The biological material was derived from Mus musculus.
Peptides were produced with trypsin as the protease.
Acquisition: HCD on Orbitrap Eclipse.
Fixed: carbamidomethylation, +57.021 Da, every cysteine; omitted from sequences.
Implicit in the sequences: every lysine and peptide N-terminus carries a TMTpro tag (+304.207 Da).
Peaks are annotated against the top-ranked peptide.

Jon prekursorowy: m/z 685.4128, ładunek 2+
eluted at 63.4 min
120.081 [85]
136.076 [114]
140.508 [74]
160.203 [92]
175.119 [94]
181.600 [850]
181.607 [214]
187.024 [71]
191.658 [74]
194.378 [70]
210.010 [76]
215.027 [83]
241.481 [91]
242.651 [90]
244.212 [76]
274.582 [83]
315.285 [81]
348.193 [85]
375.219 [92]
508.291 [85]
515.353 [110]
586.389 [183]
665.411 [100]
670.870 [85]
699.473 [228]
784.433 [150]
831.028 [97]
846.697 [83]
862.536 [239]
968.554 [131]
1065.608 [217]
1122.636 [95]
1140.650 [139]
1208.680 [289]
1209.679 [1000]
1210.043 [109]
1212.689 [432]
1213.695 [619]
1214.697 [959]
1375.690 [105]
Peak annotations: y1 +R = 175.119, y4 +VFS = 508.291, y6 +LY = 784.433, y8 +LA = 968.554, b2 +PL = 515.353, b3 +A = 586.389, b4 +L = 699.473, b5 +Y = 862.536, imm(F) = 120.081, imm(Y) = 136.076
Assignment: PLALYVFSR - 99%
Mods: only the fixed ones | Calculated mass: 1368.8090 Da | Cleavages seen: 6 of 8 | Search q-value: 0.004 | Observed mass: 1368.811 Da | Order not shown by the fragments: V6-S8